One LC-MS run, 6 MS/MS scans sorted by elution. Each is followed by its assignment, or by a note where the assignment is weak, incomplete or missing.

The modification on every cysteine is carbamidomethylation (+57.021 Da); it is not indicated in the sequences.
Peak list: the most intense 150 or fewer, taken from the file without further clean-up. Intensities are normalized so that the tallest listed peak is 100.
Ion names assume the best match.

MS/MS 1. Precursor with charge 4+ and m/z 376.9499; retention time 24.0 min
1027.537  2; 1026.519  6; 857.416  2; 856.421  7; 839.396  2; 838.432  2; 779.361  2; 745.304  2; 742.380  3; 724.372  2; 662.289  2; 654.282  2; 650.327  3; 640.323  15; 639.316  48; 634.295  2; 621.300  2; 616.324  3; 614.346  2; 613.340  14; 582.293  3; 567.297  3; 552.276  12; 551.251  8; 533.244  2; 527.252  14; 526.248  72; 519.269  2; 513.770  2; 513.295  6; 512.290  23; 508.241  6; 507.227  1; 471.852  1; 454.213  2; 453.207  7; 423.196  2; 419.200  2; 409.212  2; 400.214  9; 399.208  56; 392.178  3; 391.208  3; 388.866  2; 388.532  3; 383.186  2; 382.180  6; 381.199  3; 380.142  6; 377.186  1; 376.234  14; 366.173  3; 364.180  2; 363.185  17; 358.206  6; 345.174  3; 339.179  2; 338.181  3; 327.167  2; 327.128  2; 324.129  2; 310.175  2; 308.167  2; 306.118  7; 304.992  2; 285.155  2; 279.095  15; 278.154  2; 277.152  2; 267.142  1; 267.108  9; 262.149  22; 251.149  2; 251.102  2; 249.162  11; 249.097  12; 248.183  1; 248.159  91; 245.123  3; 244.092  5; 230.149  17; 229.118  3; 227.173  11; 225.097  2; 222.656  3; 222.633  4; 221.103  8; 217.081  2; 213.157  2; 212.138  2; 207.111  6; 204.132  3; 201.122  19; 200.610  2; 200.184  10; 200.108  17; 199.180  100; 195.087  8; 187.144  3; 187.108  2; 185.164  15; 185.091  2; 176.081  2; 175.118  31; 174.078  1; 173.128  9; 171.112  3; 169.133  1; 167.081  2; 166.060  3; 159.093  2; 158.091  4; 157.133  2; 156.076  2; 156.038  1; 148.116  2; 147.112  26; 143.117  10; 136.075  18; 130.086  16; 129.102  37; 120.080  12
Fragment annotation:
175.118 y1 +R
262.149 y2 +S
399.208 y3 +H
200.108 y3++
512.290 y4 +I
613.340 y5 +T
742.380 y6 +E
856.421 y7 +N
1026.519 y9 +GL
513.770 y9++
582.293 y10++ +H
388.532 y10+++
213.157 b2 +LV
158.091 y1-NH3
245.123 y2-NH3
381.199 y3-H2O
382.180 y3-NH3
724.372 y6-H2O
363.185 y6-NH3++
839.396 y7-NH3
185.164 a2
285.155 int(GLN)
306.118 int(EHG-H2O)
308.167 int(HGL)
324.129 int(EHG)
338.181 int(IHS)
366.173 int(VEH)
423.196 int(VEHG)
200.610 y3++ 13C
383.186 y3-NH3 13C
388.866 y10+++ 13C
400.214 y3 13C
513.295 y4 13C
614.346 y5 13C
Best match: LVEHGLNETIHSR, near certain, 99%
Modifications: none; Chemical formula: C64H105N21O21; Theoretical neutral mass: 1503.7794 Da; Order not shown by the fragments: L1-V2, G5-L6

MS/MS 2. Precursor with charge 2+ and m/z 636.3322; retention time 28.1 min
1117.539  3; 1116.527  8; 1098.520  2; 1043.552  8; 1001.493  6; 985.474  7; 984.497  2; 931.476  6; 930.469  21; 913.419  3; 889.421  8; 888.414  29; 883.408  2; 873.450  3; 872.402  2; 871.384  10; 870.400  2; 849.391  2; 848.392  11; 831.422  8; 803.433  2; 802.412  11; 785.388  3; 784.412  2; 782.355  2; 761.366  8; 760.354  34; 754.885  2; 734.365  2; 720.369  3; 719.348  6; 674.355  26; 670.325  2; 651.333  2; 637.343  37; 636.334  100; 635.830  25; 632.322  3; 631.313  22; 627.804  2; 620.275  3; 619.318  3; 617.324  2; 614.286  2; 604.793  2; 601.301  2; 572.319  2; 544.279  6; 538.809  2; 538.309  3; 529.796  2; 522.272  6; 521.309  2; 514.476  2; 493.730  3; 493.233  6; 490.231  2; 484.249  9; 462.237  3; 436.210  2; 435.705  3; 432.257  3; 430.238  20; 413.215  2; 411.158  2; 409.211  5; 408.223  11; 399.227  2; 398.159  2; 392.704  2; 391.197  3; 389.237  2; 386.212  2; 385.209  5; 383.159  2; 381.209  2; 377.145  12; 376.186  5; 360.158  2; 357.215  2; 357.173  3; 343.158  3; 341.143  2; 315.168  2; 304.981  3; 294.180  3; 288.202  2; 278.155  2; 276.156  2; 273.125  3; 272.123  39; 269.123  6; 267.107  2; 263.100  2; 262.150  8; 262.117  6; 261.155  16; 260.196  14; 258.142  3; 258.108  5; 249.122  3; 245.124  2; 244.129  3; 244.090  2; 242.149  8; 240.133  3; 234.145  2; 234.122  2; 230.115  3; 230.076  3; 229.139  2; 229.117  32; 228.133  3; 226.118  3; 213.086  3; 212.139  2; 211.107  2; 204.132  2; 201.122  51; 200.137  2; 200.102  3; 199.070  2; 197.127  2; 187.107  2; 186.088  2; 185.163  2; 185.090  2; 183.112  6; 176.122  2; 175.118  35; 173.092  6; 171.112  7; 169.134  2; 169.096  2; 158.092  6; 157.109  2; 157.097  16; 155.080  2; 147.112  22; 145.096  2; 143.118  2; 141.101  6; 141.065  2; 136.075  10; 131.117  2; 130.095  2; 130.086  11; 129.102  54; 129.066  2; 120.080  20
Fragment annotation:
175.118 y1 +R
262.150 y2 +S
432.257 y4 +GL
674.355 y7 +GGQ
802.412 y8 +Q
873.450 y9 +A
930.469 y10 +G
1043.552 y11 +I
229.117 b2 +EV
157.109 y1-H2O
158.092 y1-NH3
245.124 y2-NH3
785.388 y8-NH3
392.704 y8-H2O++
211.107 b2-H2O
381.209 b4-H2O
201.122 a2
636.334 precursor++
240.133 int(GLS-H2O)
242.149 int(IGA)
258.142 int(GLS)
176.122 y1 13C
931.476 y10 13C
Best match: EVIGAQGGQGLSR, near certain, 99%
Modifications: none; Chemical formula: C52H90N18O19; Theoretical neutral mass: 1270.6630 Da; Order not shown by the fragments: E1-V2, G7-Q9, G10-L11
Looks chimeric with: GVDLQESNPASR, charge 2, m/z 636.81; its peaks: b2 157.097, b3 272.123, b4 385.209, y4 430.238, y5 544.279, y6 631.313, y7 760.354, y8 888.414, y9 1001.493, y10 1116.527

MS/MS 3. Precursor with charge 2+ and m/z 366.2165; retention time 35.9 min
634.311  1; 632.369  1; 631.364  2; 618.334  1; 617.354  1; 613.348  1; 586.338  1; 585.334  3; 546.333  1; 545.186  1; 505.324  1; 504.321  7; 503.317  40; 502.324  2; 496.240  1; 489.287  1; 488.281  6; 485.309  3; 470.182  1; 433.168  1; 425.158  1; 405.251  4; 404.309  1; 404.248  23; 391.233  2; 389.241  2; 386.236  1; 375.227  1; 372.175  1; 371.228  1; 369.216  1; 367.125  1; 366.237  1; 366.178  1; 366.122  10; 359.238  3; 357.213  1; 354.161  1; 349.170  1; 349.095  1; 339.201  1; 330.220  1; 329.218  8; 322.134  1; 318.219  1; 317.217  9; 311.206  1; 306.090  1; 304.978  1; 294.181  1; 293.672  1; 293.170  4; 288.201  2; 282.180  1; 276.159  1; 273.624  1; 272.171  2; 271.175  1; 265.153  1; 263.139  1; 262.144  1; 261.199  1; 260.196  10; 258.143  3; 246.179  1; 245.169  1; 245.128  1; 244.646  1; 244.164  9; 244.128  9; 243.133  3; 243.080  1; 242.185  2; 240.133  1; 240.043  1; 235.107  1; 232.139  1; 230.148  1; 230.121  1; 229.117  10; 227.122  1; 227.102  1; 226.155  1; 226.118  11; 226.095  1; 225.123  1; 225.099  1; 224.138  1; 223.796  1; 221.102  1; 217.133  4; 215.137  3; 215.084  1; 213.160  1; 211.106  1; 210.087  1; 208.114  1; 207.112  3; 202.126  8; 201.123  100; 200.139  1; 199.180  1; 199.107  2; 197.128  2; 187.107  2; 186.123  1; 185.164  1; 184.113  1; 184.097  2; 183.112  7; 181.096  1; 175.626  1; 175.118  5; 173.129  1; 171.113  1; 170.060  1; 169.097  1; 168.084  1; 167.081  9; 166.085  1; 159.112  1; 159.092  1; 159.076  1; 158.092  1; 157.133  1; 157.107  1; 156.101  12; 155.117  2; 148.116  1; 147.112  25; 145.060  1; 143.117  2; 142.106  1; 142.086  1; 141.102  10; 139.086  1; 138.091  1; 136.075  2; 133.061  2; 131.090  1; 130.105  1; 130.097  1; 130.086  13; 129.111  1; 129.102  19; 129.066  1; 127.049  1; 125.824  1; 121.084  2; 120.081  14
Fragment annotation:
147.112 y1 +K
260.196 y2 +L
317.217 y3 +G
404.248 y4 +S
503.317 y5 +V
229.117 b2 +DI
129.102 y1-H2O
130.086 y1-NH3
242.185 y2-H2O
386.236 y4-H2O
485.309 y5-H2O
211.106 b2-H2O
201.123 a2
357.213 precursor-H2O++
127.049 int(SG-H2O)
143.117 int(GL-CO)
145.060 int(SG)
159.112 int(VS-CO)
169.097 int(VS-H2O)
171.113 int(GL)
185.164 int(IV-CO)
187.107 int(VS)
213.160 int(IV)
226.118 int(VSG-H2O)
240.133 int(SGL-H2O)
244.128 int(VSG)
258.143 int(SGL)
131.090 y1-NH3 13C
148.116 y1 13C
202.126 a2 13C
227.122 int(VSG-H2O) 13C
230.121 b2 13C
261.199 y2 13C
318.219 y3 13C
405.251 y4 13C
504.321 y5 13C
505.324 y5 13C2
Best match: DIVSGLK, likely, 80% or ISGVEVK, long shot, 15%
Different peptides fit this precursor.

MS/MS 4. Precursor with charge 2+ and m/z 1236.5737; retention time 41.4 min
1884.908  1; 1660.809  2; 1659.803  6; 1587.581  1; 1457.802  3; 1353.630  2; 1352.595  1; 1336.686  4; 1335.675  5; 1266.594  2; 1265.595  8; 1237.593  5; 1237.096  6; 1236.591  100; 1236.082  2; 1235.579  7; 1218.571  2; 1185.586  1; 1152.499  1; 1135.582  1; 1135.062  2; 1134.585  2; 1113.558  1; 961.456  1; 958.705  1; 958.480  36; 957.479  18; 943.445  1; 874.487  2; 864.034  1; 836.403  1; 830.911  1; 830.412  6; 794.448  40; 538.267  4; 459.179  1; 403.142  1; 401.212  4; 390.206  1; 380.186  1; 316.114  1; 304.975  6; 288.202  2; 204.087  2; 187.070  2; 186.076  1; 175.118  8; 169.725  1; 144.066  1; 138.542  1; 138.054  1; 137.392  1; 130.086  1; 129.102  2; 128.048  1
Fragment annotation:
175.118 y1 +R
401.212 y3 +PE
538.267 y4 +H
943.445 y7 +YLE
1113.558 y9 +GL
1659.803 y15
830.412 y15++
1884.908 y17 +PQ
187.070 b2 +(+42.01)-SG
316.114 b3 +E
403.142 b4 +S
830.911 y15++ 13C
1660.809 y15 13C
Best match: (+42.01)-SGESGQPQPGPSHAGLYLEHPER, very likely, 90%
Modifications: acetylation on the N-terminus; Chemical formula: C106H158N32O37; Theoretical neutral mass: 2471.1466 Da; Order not shown by the fragments: S1-G2, G5-Q6, P7-Q8, P9-A14, G15-L16, Y17-E19, P21-E22

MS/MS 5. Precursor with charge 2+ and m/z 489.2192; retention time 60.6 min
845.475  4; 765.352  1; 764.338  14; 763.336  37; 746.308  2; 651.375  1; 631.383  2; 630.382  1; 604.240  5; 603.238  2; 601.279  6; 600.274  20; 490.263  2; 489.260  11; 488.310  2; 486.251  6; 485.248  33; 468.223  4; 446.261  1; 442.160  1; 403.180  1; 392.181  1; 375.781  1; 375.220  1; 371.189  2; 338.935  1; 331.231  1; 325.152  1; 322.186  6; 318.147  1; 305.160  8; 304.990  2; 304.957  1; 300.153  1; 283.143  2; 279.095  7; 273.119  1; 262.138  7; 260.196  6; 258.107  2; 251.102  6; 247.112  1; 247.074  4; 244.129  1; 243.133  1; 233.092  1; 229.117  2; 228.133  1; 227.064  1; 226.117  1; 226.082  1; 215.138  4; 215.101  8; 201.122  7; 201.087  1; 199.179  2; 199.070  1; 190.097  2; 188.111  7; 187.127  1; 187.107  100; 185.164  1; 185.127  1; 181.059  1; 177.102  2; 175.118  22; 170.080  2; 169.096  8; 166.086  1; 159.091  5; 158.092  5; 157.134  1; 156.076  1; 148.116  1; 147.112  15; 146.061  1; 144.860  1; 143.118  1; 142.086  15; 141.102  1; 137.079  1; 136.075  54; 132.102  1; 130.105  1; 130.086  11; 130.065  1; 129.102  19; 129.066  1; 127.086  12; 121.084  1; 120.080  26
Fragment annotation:
175.118 y1 +R
322.186 y2 +F
485.248 y3 +Y
600.274 y4 +D
763.336 y5 +Y
215.101 b2 +DV
158.092 y1-NH3
305.160 y2-NH3
468.223 y3-NH3
746.308 y5-NH3
187.107 a2
251.102 int(YD-CO)
279.095 int(YD)
442.160 int(YDY)
120.080 Imm-F
136.075 Imm-Y
121.084 Imm-F 13C
137.079 Imm-Y 13C
188.111 a2 13C
486.251 y3 13C
601.279 y4 13C
764.338 y5 13C
Best match: DVYDYFR, near certain, 99%
Modifications: none; Chemical formula: C46H60N10O14; Theoretical neutral mass: 976.4290 Da; Order not shown by the fragments: D1-V2

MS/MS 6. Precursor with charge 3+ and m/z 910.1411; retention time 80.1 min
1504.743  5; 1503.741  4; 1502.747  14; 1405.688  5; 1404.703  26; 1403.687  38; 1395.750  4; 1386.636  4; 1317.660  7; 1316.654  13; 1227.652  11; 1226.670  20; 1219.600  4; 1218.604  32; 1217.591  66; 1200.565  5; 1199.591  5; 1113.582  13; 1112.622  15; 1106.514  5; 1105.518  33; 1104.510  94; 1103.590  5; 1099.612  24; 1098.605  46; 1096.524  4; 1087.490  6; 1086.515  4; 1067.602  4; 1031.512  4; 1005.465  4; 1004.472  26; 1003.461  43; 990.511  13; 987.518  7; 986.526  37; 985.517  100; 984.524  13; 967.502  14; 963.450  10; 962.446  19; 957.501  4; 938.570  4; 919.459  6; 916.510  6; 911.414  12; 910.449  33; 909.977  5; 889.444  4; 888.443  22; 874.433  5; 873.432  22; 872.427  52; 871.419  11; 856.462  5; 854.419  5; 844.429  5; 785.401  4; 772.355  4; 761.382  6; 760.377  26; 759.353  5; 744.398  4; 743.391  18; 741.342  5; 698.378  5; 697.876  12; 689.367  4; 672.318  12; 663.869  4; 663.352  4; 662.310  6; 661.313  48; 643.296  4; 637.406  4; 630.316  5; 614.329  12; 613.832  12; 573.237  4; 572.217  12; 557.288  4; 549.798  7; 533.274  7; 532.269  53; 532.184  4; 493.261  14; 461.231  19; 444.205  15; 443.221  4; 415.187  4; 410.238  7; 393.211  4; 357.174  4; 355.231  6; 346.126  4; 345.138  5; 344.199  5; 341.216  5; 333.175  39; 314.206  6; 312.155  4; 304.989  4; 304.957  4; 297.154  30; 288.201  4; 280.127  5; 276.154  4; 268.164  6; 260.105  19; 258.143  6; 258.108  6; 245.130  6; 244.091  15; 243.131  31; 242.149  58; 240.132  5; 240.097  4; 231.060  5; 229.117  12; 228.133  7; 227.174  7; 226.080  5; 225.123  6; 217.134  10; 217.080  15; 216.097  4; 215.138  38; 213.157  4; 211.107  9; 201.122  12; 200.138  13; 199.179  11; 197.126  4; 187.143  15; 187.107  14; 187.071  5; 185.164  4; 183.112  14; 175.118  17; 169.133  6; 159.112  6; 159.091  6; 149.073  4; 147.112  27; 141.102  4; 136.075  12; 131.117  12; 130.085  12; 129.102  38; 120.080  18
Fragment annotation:
147.112 y1 +K
276.154 y2 +E
333.175 y3 +G
461.231 y4 +Q
532.269 y5 +A
661.313 y6 +E
760.377 y7 +V
888.443 y8 +Q
1003.461 y9 +D
1104.510 y10 +T
1217.591 y11 +L
1316.654 y12 +V
1403.687 y13 +S
1502.747 y14 +V
243.131 b2 +LE
415.187 b4 +GD
672.318 b6 +KE
759.353 b7 +S
872.427 b8 +L
985.517 b9 +I
493.261 b9++
1098.605 b10 +L
549.798 b10++
1226.670 b11 +Q
613.832 b11++
663.352 b12++ +V
129.102 y1-H2O
130.085 y1-NH3
258.143 y2-H2O
443.221 y4-H2O
444.205 y4-NH3
643.296 y6-H2O
871.419 y8-NH3
1086.515 y10-H2O
1087.490 y10-NH3
1199.591 y11-H2O
1200.565 y11-NH3
225.123 b2-H2O
741.342 b7-H2O
854.419 b8-H2O
967.502 b9-H2O
1395.750 b13-NH3
697.876 b13-H2O++
215.138 a2
159.112 int(VS-CO)
183.112 int(SL-H2O)
185.164 int(VL-CO)
187.071 int(EG)
187.107 int(VS)
199.179 int(LI-CO)
200.138 int(QV-CO)
201.122 int(SL)
211.107 int(VE-H2O)
213.157 int(VL)
216.097 int(DQ-CO)
217.080 int(ES)
227.174 int(LI)
228.133 int(QV)
229.117 int(VE)
242.149 int(LQ)
244.091 int(DQ)
314.206 int(SLI)
341.216 int(LQV)
345.138 int(TDQ)
355.231 int(ILQ)
357.174 int(QVE)
533.274 y5 13C
614.329 b11++ 13C
662.310 y6 13C
698.378 b13-H2O++ 13C
761.382 y7 13C
873.432 b8 13C
874.433 b8 13C2
889.444 y8 13C
986.526 b9 13C
1004.472 y9 13C
1099.612 b10 13C
1105.518 y10 13C
1106.514 y10 13C2
1218.604 y11 13C
1219.600 y11 13C2
1317.660 y12 13C
1503.741 y14 13C
1504.743 y14 13C2
Best match: LEGDKESLILQVSVLTDQVEAQGEK, near certain, 99%
Modifications: none; Chemical formula: C117H198N30O44; Theoretical neutral mass: 2727.4178 Da; Order not shown by the fragments: L1-E2, G3-D4, K5-E6

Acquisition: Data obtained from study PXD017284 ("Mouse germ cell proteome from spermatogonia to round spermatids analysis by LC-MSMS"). The sample material stems from Mus musculus. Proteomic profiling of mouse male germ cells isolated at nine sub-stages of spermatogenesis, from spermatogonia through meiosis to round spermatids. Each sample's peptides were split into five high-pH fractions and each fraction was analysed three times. Experimental condition: material: male germ cells; fraction: fraction 1. The protease used was trypsin. The instrument was Q Exactive HF, and the fragmentation method was HCD.